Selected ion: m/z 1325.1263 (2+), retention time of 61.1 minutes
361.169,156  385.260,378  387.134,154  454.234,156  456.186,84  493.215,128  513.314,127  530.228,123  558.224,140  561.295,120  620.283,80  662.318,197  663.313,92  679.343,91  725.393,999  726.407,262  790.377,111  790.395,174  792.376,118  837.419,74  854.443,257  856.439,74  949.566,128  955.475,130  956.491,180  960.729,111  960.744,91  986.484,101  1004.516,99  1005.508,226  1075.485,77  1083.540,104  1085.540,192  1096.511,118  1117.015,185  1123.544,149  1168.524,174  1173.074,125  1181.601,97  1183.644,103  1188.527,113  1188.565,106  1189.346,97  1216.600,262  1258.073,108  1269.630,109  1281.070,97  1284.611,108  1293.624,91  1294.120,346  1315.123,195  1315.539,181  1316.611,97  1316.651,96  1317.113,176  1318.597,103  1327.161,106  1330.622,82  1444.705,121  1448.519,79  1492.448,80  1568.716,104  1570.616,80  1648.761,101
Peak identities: y3 (385.260); y4 (513.314); y6 (725.393); y7 (854.443); y8 (955.475); y9 (1083.540); y11 (1269.630); b7 (662.318); b8 (790.377); b10 (1004.516); y7-NH3 (837.419); b10-H2O (986.484); b12-H2O (1188.565); parent-NH3++ (1316.611); parent-NH3++ isotope (1317.113)
Best candidate: AM[+15.9949]SSVGIQTISDC[+71.0371]SVQTEPDQLPR, probability 90%
PTMs: oxidation on M2 and propionamide on C13; Elemental formula: C108H181N31O42S2; Calculated monoisotopic mass: 2648.2422 Da; Precursor mass error: -1.6 ppm; Matched intensity: 32%; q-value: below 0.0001; From protein: Protein bassoon (BSN, Q9UPA5); Protein positions: 2660-2683; Residues the ladder does not order: A1-I7, T9-I10, S11-C13, S14-V15, P19-D20, L22-R24

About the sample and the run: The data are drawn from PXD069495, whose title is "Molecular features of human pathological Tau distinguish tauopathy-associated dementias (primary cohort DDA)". organism=Homo sapiens. The sample: material: cerebral cortex; clinical group: chronic traumatic encephalopathy; extract: sarkosyl-insoluble fraction. The digestion used trypsin. The mass spectrometer was timsTOF Pro.